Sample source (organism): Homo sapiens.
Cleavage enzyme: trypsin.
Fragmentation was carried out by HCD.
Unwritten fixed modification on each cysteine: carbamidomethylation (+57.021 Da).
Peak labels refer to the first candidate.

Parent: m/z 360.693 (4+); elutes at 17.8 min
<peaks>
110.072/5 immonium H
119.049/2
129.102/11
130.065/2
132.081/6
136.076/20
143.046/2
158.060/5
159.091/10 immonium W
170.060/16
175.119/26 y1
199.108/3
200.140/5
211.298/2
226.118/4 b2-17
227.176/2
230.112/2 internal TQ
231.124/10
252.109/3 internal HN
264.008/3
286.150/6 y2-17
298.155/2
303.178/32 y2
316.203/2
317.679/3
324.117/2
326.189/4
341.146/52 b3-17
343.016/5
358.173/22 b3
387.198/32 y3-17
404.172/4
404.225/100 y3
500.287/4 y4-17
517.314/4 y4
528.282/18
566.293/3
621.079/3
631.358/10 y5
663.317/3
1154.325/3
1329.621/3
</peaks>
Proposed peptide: KNDWKHNITQR - 99%
Theoretical neutral mass: 1438.7429 Da
Share of listed intensity explained: 68%
Bonds covered: 6 of 10
Protein: Gastric inhibitory polypeptide (GIP, P09681)
Residues: 84-94
Organism: Homo sapiens
Precursor neutral mass: 1438.743 Da
Order not fixed by the main ion series: K1-D3, W4-H6